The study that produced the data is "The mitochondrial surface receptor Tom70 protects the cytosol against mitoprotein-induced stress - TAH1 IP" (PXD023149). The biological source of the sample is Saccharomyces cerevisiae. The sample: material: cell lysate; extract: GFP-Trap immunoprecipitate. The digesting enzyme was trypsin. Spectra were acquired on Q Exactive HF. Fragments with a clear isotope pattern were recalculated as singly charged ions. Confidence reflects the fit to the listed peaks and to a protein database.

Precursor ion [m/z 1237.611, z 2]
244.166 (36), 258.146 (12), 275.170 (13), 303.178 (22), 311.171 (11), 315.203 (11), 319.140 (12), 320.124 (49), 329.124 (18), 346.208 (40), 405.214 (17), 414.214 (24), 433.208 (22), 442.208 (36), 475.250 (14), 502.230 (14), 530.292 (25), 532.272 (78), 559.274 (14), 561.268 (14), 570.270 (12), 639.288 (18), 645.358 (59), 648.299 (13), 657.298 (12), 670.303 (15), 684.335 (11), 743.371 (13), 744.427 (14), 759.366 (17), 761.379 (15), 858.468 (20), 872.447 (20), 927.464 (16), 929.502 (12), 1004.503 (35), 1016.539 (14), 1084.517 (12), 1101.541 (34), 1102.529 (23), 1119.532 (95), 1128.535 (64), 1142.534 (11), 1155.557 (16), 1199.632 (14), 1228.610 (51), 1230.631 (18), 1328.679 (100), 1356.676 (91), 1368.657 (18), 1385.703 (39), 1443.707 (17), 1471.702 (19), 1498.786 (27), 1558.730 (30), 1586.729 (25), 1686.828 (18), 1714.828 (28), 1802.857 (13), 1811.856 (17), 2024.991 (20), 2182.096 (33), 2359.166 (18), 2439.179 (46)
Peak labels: 258.15 [y2-NH3]; 275.17 [y2]; 319.14 [b3]; 346.21 [y3]; 414.21 [b4-H2O]; 475.25 [y4]; 532.27 [y5]; 645.36 [y6]; 657.30 [b12-NH3 2+]; 743.37 [b7-NH3]; 744.43 [y7]; 858.47 [y8]; 929.50 [y9]; 1016.54 [y10]; 1128.54 [b10-H2O]; 1155.56 [b22-H2O 2+]; 1228.61 [parent-H2O 2+]; 1328.68 [y13]; 1443.71 [y14]; 1558.73 [y15]; 1714.83 [y16]; 1811.86 [b17-H2O]; 2024.99 [y19-H2O]
Candidate sequences:
  NGFIQSLK(fo)DDPSQSANVLGEAQK (80%)
  NGFIQS(fo)LKDDPSQSANVLGEAQK (5%)
Source protein: Immunoglobulin G-binding protein A (spa, P38507)
Protein positions: 62-84
Organism: Staphylococcus aureus
Measured neutral mass: 2473.207 Da